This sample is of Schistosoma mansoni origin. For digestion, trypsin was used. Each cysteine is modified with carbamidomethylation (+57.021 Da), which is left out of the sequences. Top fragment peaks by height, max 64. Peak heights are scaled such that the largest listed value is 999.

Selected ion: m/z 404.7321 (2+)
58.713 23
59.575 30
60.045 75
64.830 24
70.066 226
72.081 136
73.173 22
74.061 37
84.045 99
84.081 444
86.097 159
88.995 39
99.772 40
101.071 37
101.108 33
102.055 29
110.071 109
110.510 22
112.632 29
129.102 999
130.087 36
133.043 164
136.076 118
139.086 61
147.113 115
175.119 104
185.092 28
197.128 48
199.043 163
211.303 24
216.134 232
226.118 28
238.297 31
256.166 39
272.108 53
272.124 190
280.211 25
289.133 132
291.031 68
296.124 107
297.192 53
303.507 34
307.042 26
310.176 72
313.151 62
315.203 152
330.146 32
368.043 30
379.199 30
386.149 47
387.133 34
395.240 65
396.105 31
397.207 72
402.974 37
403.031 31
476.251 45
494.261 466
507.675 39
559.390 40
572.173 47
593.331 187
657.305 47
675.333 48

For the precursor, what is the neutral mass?
That works out to 807.450 Da: (m/z − 1.00728) × 2.

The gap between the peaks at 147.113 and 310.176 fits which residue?
The interval measures 163.063 and matches tyrosine (Y), residue mass 163.063.

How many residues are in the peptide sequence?
Residue count: 7.

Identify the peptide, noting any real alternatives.
SKVPSYK [0.99]

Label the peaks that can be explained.
129.102 y1-H2O, 494.261 y4, 84.081 imm(K-NH3), 216.134 b2, 70.066 imm(P), 593.331 y5, 315.203 b3, 72.081 imm(V), 136.076 imm(Y), 147.113 y1, 60.045 a1, 397.207 y3, 310.176 y2, 297.192 b3-H2O, 476.251 y4-H2O, 130.087 y1-NH3, 101.108 imm(K), 379.199 y3-H2O

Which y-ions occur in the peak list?
y1, y2, y3, y4 and y5.

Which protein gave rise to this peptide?
Venom allergen-like (VAL) 13 protein (G4V6N0), residues 157 to 163; number of other genes with the same peptide: 1.

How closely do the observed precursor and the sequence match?
+0.7 ppm, based on a calculated m/z of 404.7318.

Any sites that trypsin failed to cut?
The number of missed sites is 1: after K2.